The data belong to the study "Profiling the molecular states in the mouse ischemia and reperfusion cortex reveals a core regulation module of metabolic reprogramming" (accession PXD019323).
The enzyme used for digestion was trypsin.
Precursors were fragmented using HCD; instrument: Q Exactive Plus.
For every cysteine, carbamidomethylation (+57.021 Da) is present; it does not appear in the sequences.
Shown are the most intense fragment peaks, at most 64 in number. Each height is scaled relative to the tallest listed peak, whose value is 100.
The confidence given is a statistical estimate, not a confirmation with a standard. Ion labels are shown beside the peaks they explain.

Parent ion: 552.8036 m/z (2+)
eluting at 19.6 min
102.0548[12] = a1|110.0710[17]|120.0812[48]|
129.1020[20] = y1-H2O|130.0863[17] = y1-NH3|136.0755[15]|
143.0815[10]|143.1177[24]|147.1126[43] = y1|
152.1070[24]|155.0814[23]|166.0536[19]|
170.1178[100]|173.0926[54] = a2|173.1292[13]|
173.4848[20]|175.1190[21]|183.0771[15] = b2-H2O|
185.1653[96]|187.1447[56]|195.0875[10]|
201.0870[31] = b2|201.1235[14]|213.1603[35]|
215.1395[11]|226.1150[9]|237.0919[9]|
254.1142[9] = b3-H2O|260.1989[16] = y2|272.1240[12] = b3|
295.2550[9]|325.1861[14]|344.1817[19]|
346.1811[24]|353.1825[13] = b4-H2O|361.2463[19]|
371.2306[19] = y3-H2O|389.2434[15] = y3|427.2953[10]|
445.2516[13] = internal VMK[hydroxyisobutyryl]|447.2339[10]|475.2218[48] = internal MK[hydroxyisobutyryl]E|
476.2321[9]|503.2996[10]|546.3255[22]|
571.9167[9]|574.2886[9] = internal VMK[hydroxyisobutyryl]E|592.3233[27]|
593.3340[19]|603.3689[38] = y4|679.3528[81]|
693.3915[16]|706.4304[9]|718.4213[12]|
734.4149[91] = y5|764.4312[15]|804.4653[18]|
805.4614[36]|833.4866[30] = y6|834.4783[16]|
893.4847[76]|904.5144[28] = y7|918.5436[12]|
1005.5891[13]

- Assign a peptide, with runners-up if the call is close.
  EAAVMK[hydroxyisobutyryl]EIK
Estimated probability: 90%